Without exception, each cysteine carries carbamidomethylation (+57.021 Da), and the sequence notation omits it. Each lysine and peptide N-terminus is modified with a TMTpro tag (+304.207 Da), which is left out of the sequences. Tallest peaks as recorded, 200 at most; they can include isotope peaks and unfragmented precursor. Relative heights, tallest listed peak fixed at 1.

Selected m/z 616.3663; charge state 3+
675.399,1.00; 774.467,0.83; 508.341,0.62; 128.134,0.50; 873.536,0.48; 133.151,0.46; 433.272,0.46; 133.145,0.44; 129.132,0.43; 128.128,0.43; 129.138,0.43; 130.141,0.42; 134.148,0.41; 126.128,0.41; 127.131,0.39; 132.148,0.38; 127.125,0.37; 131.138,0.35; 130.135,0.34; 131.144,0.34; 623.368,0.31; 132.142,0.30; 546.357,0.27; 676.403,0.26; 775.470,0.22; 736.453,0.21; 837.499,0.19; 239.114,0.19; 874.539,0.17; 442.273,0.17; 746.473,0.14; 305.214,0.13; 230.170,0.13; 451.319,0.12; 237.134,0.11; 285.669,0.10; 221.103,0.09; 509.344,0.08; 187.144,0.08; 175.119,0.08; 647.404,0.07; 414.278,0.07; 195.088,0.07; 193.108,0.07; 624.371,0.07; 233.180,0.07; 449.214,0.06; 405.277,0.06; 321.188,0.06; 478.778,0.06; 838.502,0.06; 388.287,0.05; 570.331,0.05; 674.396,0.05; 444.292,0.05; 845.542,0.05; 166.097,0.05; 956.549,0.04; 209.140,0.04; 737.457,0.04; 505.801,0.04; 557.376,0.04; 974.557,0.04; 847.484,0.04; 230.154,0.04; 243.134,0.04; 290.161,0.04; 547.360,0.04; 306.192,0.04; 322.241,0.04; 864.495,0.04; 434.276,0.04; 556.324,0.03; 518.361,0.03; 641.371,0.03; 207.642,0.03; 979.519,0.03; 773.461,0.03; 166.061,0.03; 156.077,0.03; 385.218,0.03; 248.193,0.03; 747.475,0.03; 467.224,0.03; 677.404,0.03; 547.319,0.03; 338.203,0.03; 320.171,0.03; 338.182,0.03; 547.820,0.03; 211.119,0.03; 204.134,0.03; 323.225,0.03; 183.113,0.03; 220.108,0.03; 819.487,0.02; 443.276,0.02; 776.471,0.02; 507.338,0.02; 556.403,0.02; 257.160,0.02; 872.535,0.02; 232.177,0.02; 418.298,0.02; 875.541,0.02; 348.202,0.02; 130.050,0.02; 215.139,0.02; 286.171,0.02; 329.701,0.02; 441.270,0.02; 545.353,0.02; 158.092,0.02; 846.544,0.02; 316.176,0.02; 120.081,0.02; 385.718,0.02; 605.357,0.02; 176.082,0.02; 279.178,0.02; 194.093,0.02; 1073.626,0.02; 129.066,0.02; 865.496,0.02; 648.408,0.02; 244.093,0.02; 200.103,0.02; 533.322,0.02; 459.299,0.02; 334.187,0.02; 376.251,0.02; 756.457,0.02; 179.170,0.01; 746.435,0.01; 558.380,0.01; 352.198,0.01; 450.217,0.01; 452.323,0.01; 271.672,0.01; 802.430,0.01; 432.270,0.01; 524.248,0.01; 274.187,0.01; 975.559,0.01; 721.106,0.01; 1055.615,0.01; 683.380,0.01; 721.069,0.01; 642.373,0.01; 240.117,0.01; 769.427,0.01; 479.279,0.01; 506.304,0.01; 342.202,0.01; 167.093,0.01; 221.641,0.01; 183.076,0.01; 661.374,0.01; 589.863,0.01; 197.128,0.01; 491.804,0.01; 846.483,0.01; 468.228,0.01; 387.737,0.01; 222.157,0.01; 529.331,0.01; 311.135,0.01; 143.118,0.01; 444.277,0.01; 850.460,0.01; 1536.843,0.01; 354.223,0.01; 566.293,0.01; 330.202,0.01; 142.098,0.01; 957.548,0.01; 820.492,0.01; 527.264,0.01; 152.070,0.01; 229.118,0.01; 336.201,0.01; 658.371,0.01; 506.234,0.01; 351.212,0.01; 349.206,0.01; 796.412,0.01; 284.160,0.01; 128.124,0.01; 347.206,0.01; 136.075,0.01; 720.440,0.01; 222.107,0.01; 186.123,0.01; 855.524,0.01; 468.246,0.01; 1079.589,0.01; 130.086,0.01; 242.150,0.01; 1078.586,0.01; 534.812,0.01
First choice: QLEVVHTLDGK - 99%
Mods: only the fixed ones | Chemical formula: C70[13C]14H141N17[15N]4O24 | Theoretical neutral mass: 1846.0809 Da | Precursor error: -2.1 ppm | Intensity explained: 83% | Cleavages seen: 10 of 10 | Protein match: E3 UFM1-protein ligase 1 (Ufl1, B2GV24) | Protein positions: 44-54 | Protein's organism: Rattus norvegicus | Precursor neutral mass: 1846.077 Da | Residues the ladder does not order: none
Ion assignments:
  126.128 reporter
  127.125 reporter
  127.131 reporter
  128.124 reporter
  128.128 reporter
  128.134 reporter
  129.132 reporter
  129.138 reporter
  130.135 reporter
  130.141 reporter
  131.138 reporter
  131.144 reporter
  132.142 reporter
  132.148 reporter
  133.145 reporter
  133.151 reporter
  134.148 reporter
  187.144 TL-CO internal
  197.128 TL-H2O internal
  209.140 VH-CO internal
  211.119 HT-CO internal
  215.139 TL internal
  221.103 HT-H2O internal
  222.107 HT-H2O internal M+1
  229.118 EV internal
  237.134 VH internal
  239.114 HT internal
  240.117 HT internal M+1
  243.134 LE internal
  305.214 cleaved tag
  320.171 VHT-H2O internal
  334.187 HTL-H2O internal
  336.201 VVH internal
  338.182 VHT internal
  342.202 LEV internal
  352.198 HTL internal
  405.277 a1
  433.272 b1
  434.276 b1 M+1
  441.270 LEVV internal
  451.319 y1
  452.323 y1 M+1
  467.224 HTLD internal
  468.228 HTLD internal M+1
  478.778 y6-H2O++
  479.279 y6-H2O++ M+1
  505.801 b6++
  506.304 b6++ M+1
  508.341 y2
  509.344 y2 M+1
  518.361 a2
  529.331 b2-NH3
  546.357 b2
  547.319 b7-H2O++
  547.360 b2 M+1
  547.820 b7-H2O++ M+1
  556.324 b7++
  605.357 y3-H2O
  623.368 y3
  624.371 y3 M+1
  647.404 a3
  648.408 a3 M+1
  658.371 b3-NH3
  661.374 b9-H2O++
  675.399 b3
  676.403 b3 M+1
  677.404 b3 M+2
  736.453 y4
  737.457 y4 M+1
  746.473 a4
  747.475 a4 M+1
  756.457 b4-H2O
  774.467 b4
  775.470 b4 M+1
  776.471 b4 M+2
  819.487 y5-H2O
  820.492 y5-H2O M+1
  837.499 y5
  838.502 y5 M+1
  845.542 a5
  846.544 a5 M+1
  855.524 b5-H2O
  873.536 b5
  874.539 b5 M+1
  875.541 b5 M+2
  956.549 y6-H2O
  957.548 y6-H2O M+1
  974.557 y6
  975.559 y6 M+1
  1055.615 y7-H2O
  1073.626 y7

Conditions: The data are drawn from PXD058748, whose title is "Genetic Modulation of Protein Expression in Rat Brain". The sample material stems from Rattus norvegicus. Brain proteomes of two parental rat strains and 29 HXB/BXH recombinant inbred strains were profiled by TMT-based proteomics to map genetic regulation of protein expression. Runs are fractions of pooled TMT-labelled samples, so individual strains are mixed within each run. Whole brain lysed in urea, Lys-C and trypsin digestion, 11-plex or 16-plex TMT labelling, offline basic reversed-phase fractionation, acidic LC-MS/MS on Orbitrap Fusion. Sample conditions: material: whole brain. Proteins were proteolysed with trypsin. Note that the data were acquired on Orbitrap Fusion with HCD fragmentation.